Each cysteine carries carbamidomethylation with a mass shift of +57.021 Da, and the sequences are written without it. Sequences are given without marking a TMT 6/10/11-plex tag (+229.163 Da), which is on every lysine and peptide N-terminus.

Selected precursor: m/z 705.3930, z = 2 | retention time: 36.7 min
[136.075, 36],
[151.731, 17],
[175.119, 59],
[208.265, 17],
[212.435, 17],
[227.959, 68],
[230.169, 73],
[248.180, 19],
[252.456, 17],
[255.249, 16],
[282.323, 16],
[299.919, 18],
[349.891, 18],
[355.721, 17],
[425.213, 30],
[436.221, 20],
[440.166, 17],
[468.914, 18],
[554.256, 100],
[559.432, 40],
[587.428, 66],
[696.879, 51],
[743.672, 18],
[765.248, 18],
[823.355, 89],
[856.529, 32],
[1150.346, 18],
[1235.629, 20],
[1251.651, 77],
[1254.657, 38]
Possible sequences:
#1 KPGDESYR: 0.95
PTMs: only the fixed ones | Formula: C56[13C]8H102N14[15N]2O19 | Error: -0.1 ppm | Share of listed intensity explained: 54%
Assignments:
136.075	immonium Y
175.119	y1
230.169	tag ion
425.213	y3
554.256	y4
559.432	a1
587.428	b1
696.879	precursor-NH3²⁺
823.355	y7
856.529	b4

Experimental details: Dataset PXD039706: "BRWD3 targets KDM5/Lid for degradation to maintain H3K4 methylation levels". Origin (species): Drosophila melanogaster. Recorded for this sample: material: embryos; time: 18-24 h after egg laying; extract: anti-HA immunoprecipitation; mixed conditions: BRWD3-HA IP and Oregon-R control IP, 3 replicates each. Digest: trypsin. The spectra come from Orbitrap Fusion, and fragmentation was by HCD.